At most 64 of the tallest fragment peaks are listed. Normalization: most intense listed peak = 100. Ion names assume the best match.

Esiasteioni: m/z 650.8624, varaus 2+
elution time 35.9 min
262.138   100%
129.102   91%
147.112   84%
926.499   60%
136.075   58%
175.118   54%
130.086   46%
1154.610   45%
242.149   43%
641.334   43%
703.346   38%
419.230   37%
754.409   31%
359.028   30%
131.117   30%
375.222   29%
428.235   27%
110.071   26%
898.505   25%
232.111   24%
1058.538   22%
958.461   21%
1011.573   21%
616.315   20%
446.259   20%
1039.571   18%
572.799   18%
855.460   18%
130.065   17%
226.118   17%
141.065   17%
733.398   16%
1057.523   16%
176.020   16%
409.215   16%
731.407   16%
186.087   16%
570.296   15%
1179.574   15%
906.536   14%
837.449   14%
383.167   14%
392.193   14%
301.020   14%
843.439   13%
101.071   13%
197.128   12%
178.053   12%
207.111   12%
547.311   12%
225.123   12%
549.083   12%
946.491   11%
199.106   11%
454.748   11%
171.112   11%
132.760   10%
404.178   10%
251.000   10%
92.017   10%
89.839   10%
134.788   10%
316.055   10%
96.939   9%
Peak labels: 129.102 -> y1-H2O+, 130.086 -> y1-NH3+, 147.112 -> y1+, 171.112 -> int VA, 242.149 -> int VAA, 262.138 -> y2+, 375.222 -> y3+, 383.167 -> b3-NH3+, 419.230 -> b8-H2O++, 428.235 -> b8++, 446.259 -> y4+, 454.748 -> b9-H2O++, 547.311 -> y5+, 570.296 -> b5+, 641.334 -> b6+, 754.409 -> b7+, 837.449 -> b8-H2O+, 855.460 -> b8+, 898.505 -> a9+, 926.499 -> b9+, 1154.610 -> b11+
Plausible peptides:
1. NREVAAITALDK (prob. 98%)
Elemental formula: C55H97N17O19 | Share of listed intensity explained: 50% | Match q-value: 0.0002 | Observed mass: 1299.710 Da | Order taken from the database: N1-A5

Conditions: The biological source of the sample is Nitrospira moscoviensis. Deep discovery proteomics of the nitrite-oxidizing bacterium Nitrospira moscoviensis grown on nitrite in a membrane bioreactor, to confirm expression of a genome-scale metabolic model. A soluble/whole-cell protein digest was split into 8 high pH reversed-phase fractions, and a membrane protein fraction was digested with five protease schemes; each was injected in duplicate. Conditions of this sample: run type: fraction series; strain: M-1; genome: NZ_CP011801.1; material: cells; medium: NOB mineral salts medium with nitrite; setting: membrane bioreactor, steady state; extract: soluble protein fraction, high pH reversed-phase fractionated; fraction: high pH fraction 3. Proteins were digested with trypsin. The peptides were measured on Q Exactive.